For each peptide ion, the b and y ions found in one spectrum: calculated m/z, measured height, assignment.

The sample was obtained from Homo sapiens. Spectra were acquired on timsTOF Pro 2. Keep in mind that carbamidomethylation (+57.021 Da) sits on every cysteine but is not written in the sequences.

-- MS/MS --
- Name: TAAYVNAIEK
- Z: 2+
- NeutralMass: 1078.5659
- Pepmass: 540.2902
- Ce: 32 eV
1. 460.277,9 = y4
2. 574.320,75 = y5
3. 673.388,32 = y6
4. 836.451,73 = y7
5. 907.488,100 = y8
6. 978.525,17 = y9

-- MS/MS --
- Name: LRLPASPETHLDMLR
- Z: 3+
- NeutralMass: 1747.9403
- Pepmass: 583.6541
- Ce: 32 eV
1. 240.668,3 = b4(2+)
2. 368.229,24 = b7(2+)
3. 383.277,41 = b3
4. 392.710,100 = y6(2+)
5. 419.243,40 = y3
6. 443.234,56 = y7(2+)
7. 483.274,33 = b9(2+)
8. 534.270,37 = y4
9. 551.366,18 = b5
10. 551.804,50 = b10(2+)
11. 556.282,65 = y9(2+)
12. 635.316,36 = y11(2+)
13. 638.398,54 = b6
14. 647.354,85 = y5
15. 665.859,23 = b12(2+)
16. 683.843,37 = y12(2+)
17. 731.380,43 = b13(2+)
18. 740.385,40 = y13(2+)
19. 784.413,29 = y6
20. 787.922,29 = b14(2+)
21. 864.494,40 = b8
22. 885.461,49 = y7
23. 965.541,44 = b9
24. 1014.504,30 = y8
25. 1111.556,20 = y9
26. 1269.626,16 = y11

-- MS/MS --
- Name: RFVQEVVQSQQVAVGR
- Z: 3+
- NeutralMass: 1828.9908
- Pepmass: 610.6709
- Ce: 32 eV
1. 331.209,6 = y3
2. 380.211,60 = b6(2+)
3. 402.246,60 = y4
4. 501.314,53 = y5
5. 537.291,50 = b9(2+)
6. 629.373,62 = y6
7. 660.346,100 = b5
8. 714.883,39 = b12(2+)
9. 757.432,20 = y7
10. 759.415,73 = b6
11. 828.447,52 = b15(2+)
12. 844.464,49 = y8
13. 858.483,33 = b7
14. 972.522,12 = y9
15. 986.542,53 = b8
16. 1071.591,18 = y10
17. 1201.632,24 = b10
18. 1329.691,46 = b11

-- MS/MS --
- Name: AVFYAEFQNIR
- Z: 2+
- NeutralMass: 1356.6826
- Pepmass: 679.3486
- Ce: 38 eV
1. 318.181,35 = b3
2. 530.305,49 = y4
3. 552.282,23 = b5
4. 677.373,11 = y5
5. 681.324,60 = b6
6. 806.416,53 = y6
7. 877.453,100 = y7
8. 1040.516,50 = y8
9. 1187.584,43 = y9

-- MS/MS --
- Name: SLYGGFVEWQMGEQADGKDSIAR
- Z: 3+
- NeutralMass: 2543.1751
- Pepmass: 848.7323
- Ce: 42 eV
1. 364.187,62 = b3
2. 431.225,85 = y8(2+)
3. 446.272,40 = y4
4. 478.230,26 = b5
5. 530.773,58 = y10(2+)
6. 561.299,34 = y5
7. 623.805,61 = y12(2+)
8. 625.298,51 = b6
9. 689.325,45 = y13(2+)
10. 724.366,33 = b7
11. 746.416,44 = y7
12. 753.354,38 = y14(2+)
13. 846.394,21 = y15(2+)
14. 853.409,31 = b8
15. 861.442,41 = y8
16. 910.915,91 = y16(2+)
17. 932.480,62 = y9
18. 960.449,76 = y17(2+)
19. 1060.538,26 = y10
20. 1062.494,41 = y19(2+)
21. 1091.005,100 = y20(2+)
22. 1172.537,47 = y21(2+)
23. 1189.581,29 = y11
24. 1246.602,36 = y12
25. 1377.643,18 = y13

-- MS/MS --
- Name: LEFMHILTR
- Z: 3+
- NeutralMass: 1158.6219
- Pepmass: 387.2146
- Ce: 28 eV
1. 320.200,42 = y5(2+)
2. 385.721,73 = y6(2+)
3. 389.251,46 = y3
4. 459.255,51 = y7(2+)
5. 502.335,96 = y4
6. 639.394,100 = y5
7. 658.302,54 = b5
8. 770.434,66 = y6

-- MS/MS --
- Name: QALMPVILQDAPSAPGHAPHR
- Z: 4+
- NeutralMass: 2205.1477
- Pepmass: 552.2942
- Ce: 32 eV
1. 313.187,47 = b3
2. 386.204,63 = y7(2+)
3. 409.231,42 = y3
4. 421.723,34 = y8(2+)
5. 444.228,26 = b4
6. 480.268,74 = y4
7. 513.765,100 = y10(2+)
8. 541.280,65 = b5
9. 549.284,40 = y11(2+)
10. 606.797,32 = y12(2+)
11. 617.327,24 = y5
12. 640.349,38 = b6
13. 670.826,40 = y13(2+)
14. 674.348,39 = y6
15. 727.368,32 = y14(2+)
16. 753.433,19 = b7
17. 771.401,57 = y7
18. 842.438,42 = y8
19. 866.517,33 = b8
20. 929.470,19 = y9
21. 1016.525,21 = b20(2+)
22. 1026.523,40 = y10
23. 1097.560,42 = y11
24. 1109.602,8 = b10

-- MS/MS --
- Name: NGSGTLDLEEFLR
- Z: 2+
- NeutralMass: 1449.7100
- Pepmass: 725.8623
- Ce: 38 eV
1. 288.203,24 = y2
2. 435.271,26 = y3
3. 564.314,30 = y4
4. 693.357,54 = y5
5. 806.441,70 = y6
6. 921.468,100 = y7
7. 1034.552,60 = y8
8. 1135.599,24 = y9
9. 1192.621,19 = y10
10. 1279.653,11 = y11

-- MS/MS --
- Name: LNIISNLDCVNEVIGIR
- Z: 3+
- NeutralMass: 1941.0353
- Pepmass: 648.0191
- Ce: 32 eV
1. 341.218,54 = b3
2. 345.224,7 = y3
3. 454.302,45 = b4
4. 458.309,92 = y4
5. 530.284,72 = y9(2+)
6. 541.334,100 = b5
7. 557.377,42 = y5
8. 644.340,52 = y11(2+)
9. 655.377,52 = b6
10. 686.420,53 = y6
11. 744.877,65 = y13(2+)
12. 768.461,44 = b7
13. 800.462,73 = y7
14. 801.419,53 = y14(2+)
15. 883.488,55 = b8
16. 899.531,71 = y8
17. 1043.519,27 = b9
18. 1059.562,16 = y9
19. 1142.587,33 = b10
20. 1174.589,74 = y10
21. 1488.748,7 = y13

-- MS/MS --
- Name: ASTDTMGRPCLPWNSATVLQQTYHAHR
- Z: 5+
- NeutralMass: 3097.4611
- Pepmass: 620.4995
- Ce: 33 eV
1. 456.725,100 = y7(2+)
2. 520.274,35 = y4
3. 539.226,33 = b10(2+)
4. 626.831,22 = y10(2+)
5. 683.337,39 = y5
6. 784.385,43 = y6
7. 813.411,74 = y14(2+)
8. 820.362,50 = b8
9. 837.872,57 = b15(2+)
10. 906.450,45 = y15(2+)
11. 912.443,44 = y7
12. 1153.586,6 = y9
13. 1190.529,33 = b11
14. 1394.152,5 = b25(2+)

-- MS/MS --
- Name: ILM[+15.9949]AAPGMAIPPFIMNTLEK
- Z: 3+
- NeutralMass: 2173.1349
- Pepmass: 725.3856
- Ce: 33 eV
1. 445.248,26 = b4
2. 516.285,23 = b5
3. 546.792,52 = y9(2+)
4. 595.318,75 = y10(2+)
5. 604.330,100 = y5
6. 670.359,40 = b7
7. 735.371,42 = y6
8. 848.455,53 = y7
9. 865.454,48 = y16(2+)
10. 872.437,27 = b9
11. 985.521,27 = b10
12. 1092.576,42 = y9
13. 1189.629,47 = y10

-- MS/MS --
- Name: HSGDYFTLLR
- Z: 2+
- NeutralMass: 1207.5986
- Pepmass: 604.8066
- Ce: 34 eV
1. 225.098,33 = b2
2. 282.120,39 = b3
3. 397.147,33 = b4
4. 502.335,41 = y4
5. 560.210,24 = b5
6. 649.403,12 = y5
7. 707.278,17 = b6
8. 808.326,18 = b7
9. 812.466,24 = y6
10. 927.493,30 = y7
11. 984.515,55 = y8
12. 1034.494,30 = b9
13. 1071.547,100 = y9

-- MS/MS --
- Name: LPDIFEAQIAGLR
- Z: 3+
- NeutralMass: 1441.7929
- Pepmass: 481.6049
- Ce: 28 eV
1. 345.224,62 = y3
2. 416.262,79 = y4
3. 439.255,44 = b4
4. 529.346,100 = y5
5. 657.404,57 = y6
6. 715.366,77 = b6
7. 786.403,55 = b7